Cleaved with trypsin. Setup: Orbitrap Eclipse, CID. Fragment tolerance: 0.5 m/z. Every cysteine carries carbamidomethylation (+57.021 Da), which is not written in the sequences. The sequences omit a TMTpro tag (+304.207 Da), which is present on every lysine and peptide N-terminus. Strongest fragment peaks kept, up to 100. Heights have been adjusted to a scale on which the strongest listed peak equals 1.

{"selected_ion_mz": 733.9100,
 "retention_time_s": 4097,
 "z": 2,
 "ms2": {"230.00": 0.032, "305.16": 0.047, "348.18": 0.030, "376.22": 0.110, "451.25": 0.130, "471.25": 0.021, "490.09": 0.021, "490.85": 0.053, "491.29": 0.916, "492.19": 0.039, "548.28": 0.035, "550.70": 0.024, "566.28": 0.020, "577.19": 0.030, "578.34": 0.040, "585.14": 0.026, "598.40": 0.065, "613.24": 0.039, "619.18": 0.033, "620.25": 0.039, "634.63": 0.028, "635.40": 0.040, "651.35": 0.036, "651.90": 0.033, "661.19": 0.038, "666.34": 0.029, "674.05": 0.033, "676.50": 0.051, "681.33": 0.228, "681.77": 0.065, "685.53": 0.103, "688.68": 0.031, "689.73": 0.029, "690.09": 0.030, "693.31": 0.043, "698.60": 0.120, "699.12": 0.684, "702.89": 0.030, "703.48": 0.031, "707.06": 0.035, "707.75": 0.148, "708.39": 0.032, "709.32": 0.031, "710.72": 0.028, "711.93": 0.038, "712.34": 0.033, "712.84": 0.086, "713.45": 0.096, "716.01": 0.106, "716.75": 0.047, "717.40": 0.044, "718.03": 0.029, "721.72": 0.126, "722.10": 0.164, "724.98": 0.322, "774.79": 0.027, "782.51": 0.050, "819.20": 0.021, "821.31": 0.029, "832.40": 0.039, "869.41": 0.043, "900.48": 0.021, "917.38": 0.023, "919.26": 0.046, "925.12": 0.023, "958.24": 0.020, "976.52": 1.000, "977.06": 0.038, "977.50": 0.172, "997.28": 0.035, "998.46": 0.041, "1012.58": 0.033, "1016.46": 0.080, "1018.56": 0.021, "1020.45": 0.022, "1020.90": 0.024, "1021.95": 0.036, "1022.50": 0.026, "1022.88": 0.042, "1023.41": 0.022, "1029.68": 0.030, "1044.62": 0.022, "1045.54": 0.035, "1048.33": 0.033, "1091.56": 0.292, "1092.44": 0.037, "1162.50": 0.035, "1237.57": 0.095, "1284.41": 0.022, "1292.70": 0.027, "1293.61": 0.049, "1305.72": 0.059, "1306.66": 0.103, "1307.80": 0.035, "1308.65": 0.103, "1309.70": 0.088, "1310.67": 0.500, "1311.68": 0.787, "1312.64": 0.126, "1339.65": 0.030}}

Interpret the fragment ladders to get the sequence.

Neutral precursor mass: 1465.805 Da, from m/z 733.9100 at charge 2+.

y series, C-terminal residue first, counted from water plus a proton (19.018):
y1 451.25: +432.23 = K(+304.21)
y2 598.40: +147.15 = F
y3 685.53: +87.13 = S
y4 832.40: +146.87 = F
y6 976.52: +144.12 = a gap that may be G + S (this step gives no order)
y7 1091.56: +115.04 = D
From the last y ion to the whole peptide (MH+): 375.25 = A with the terminal +304.21

b-ion ladder, read starting at the N-terminus, from a single proton (1.007):
b1 376.22: +375.21 = A with the terminal +304.21
b2 491.29: +115.07 = D
b3 548.28: +56.99 = G
b4 635.40: +87.12 = S
b5 782.51: +147.11 = F
b6 869.41: +86.90 = S
b7 1016.46: +147.05 = F
Remaining mass between the last b ion and MH+ - H2O: 432.34 = K(+304.21)

The match is ADGSFSFK (calculated mass 1465.806 Da).

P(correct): 99%
Assigned peaks:
451.25: y1
598.40: y2
685.53: y3
832.40: y4
976.52: y6
1091.56: y7
376.22: b1
491.29: b2
548.28: b3
635.40: b4
782.51: b5
869.41: b6
1016.46: b7
998.46: b7-H2O
348.18: a1
724.98: parent-H2O²⁺
492.19: b2 M+1
1092.44: y7 M+1